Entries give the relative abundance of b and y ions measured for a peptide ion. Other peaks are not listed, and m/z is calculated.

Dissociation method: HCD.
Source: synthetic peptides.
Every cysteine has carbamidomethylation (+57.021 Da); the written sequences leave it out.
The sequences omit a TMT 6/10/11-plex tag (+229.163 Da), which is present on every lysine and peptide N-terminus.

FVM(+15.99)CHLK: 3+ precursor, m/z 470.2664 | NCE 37
313.713 / 22 [y3++]
376.276 / 100 [y1]
377.239 / 19 [b1]
393.728 / 6 [y4++]
460.720 / 4 [b5++]
467.246 / 2 [y5++]
476.307 / 40 [b2]
489.360 / 100 [y2]
516.780 / 2 [y6++]
623.342 / 15 [b3]
626.419 / 15 [y3]
783.373 / 8 [b4]
786.449 / 4 [y4]

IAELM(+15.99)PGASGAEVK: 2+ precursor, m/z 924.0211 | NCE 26
343.254 / 33 [b1]
376.276 / 33 [y1]
414.291 / 19 [b2]
475.344 / 22 [y2]
522.798 / 6 [y9++]
543.334 / 40 [b3]
596.316 / 2 [y10++]
604.387 / 7 [y3]
656.418 / 46 [b4]
675.424 / 4 [y4]
732.445 / 12 [y5]
752.898 / 2 [y13++]
803.453 / 75 [b5]
819.477 / 17 [y6]
890.514 / 5 [y7]
900.506 / 2 [b6]
947.536 / 6 [y8]
957.528 / 3 [b7]
1028.565 / 8 [b8]
1044.589 / 100 [y9]
1115.597 / 3 [b9]
1172.618 / 1 [b10]
1191.624 / 13 [y10]
1243.655 / 2 [b11]
1304.708 / 8 [y11]
1372.698 / 5 [b12]
1433.751 / 5 [y12]
1471.766 / 5 [b13]
1504.788 / 10 [y13]

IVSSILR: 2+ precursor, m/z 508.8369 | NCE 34
175.119 / 100 [y1]
288.203 / 4 [y2]
343.254 / 34 [b1]
401.287 / 2 [y3]
442.323 / 15 [b2]
488.319 / 6 [y4]
529.355 / 10 [b3]
575.351 / 13 [y5]
616.387 / 51 [b4]
674.420 / 42 [y6]
729.471 / 64 [b5]
842.555 / 29 [b6]

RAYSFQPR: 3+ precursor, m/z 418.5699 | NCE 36
136.589 / 4 [y2++]
175.119 / 100 [y1]
193.639 / 41 [b1++]
229.158 / 8 [b2++]
272.172 / 78 [y2]
310.690 / 6 [b3++]
354.206 / 38 [b4++]
386.271 / 3 [b1]
400.230 / 36 [y3]
427.740 / 54 [b5++]
457.308 / 4 [b2]
491.769 / 48 [b6++]
540.295 / 15 [b7++]
547.299 / 54 [y4]
634.331 / 63 [y5]
707.404 / 9 [b4]
797.394 / 21 [y6]
854.472 / 14 [b5]
868.431 / 20 [y7]
982.531 / 3 [b6]

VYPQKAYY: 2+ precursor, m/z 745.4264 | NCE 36
329.239 / 70 [b1]
492.302 / 53 [b2]
499.779 / 7 [y6++]
537.839 / 29 [b5++]
573.358 / 28 [b6++]
581.311 / 4 [y7++]
654.889 / 15 [b7++]
717.413 / 14 [b4]
773.440 / 21 [y4]
901.498 / 10 [y5]
998.551 / 100 [y6]
1161.614 / 49 [y7]

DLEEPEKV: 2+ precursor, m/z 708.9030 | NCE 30
345.197 / 57 [b1]
458.281 / 24 [b2]
475.344 / 32 [y2]
587.324 / 46 [b3]
604.387 / 5 [y3]
650.363 / 43 [b7++]
701.440 / 100 [y4]
716.366 / 89 [b4]
830.482 / 28 [y5]
942.462 / 16 [b6]
959.525 / 24 [y6]
1072.609 / 26 [y7]